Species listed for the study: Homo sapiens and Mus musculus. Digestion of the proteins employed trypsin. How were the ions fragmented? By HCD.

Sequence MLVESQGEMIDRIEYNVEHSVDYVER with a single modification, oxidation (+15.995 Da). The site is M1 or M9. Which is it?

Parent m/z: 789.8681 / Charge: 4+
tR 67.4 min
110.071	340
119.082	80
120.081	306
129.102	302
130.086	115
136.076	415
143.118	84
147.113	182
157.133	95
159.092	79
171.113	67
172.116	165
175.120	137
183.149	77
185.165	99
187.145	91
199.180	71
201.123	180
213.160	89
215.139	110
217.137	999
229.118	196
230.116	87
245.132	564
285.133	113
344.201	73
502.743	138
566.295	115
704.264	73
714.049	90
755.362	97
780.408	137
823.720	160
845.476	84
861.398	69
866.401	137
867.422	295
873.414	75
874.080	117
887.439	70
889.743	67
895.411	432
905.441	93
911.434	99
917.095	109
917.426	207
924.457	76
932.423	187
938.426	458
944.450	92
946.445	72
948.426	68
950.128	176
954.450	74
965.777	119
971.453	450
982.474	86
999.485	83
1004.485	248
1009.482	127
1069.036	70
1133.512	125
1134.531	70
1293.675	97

Looking at b2 at 245.132, y23+++ at 938.426 and y24+++ at 971.453, the match is with M9, not with M1. Localized to M9: MLVESQGEM[Oxidation]IDRIEYNVEHSVDYVER.

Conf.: 99%
Peak identities:
y1	175.120
y4	566.295
y7	867.422
y8	1004.485
y8++	502.743
y9	1133.512
y12++	755.362
y15++	954.450
y20+++	823.720
y21+++	866.401
y22+++	895.411
y23+++	938.426
y24+++	971.453
b2	245.132
b3	344.201
b10	1134.531
a2	217.137
internal LV-CO	185.165
internal VE-CO	201.123
internal LV	213.160
internal VE	229.118
imm. H	110.071
imm. Y	136.076